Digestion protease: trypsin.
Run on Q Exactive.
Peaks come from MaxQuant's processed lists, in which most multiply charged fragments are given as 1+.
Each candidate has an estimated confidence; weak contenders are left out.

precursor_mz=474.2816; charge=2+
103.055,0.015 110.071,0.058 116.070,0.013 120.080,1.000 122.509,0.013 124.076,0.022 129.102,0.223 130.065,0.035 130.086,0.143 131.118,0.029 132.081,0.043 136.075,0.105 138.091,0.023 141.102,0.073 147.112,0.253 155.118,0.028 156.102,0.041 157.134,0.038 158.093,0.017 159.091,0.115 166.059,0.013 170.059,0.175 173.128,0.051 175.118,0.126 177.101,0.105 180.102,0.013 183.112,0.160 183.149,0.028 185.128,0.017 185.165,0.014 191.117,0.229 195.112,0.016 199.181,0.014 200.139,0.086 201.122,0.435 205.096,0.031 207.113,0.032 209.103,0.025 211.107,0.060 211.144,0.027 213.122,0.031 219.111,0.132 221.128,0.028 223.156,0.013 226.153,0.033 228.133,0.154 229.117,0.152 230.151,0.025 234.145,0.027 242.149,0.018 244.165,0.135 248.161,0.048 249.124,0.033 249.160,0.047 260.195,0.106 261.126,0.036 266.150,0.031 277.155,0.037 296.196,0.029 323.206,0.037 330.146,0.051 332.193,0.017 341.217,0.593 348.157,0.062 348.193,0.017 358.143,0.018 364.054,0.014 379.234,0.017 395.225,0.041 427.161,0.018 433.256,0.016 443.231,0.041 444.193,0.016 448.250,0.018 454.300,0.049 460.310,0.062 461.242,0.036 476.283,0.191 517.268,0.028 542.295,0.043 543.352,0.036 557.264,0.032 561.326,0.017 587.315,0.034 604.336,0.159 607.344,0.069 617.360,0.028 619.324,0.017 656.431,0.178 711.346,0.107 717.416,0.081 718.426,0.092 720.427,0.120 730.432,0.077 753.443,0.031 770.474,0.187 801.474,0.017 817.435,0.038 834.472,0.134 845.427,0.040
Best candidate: INLM(+15.99)SIIK (secure)
Elemental formula: C42H78N10O12S
Precursor error: -3.7 ppm
Explained intensity: 33%
Backbone bonds with an ion: 6 of 7
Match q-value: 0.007
Observed mass: 946.549 Da
Identified fragments: 147.112 y1 | 260.195 y2 | 460.310 y4 | 607.344 y5 | 720.427 y6 | 834.472 y7 | 228.133 b2 | 341.217 b3 | 129.102 y1-H2O | 130.086 y1-NH3 | 656.431 y6-CH4SO | 770.474 y7-CH4SO | 817.435 y7-NH3 | 211.107 b2-NH3 | 323.206 b3-H2O | 200.139 a2 | 330.146 internal LM(+15.99)S-H2O | 348.157 internal LM(+15.99)S | 461.242 internal LM(+15.99)SI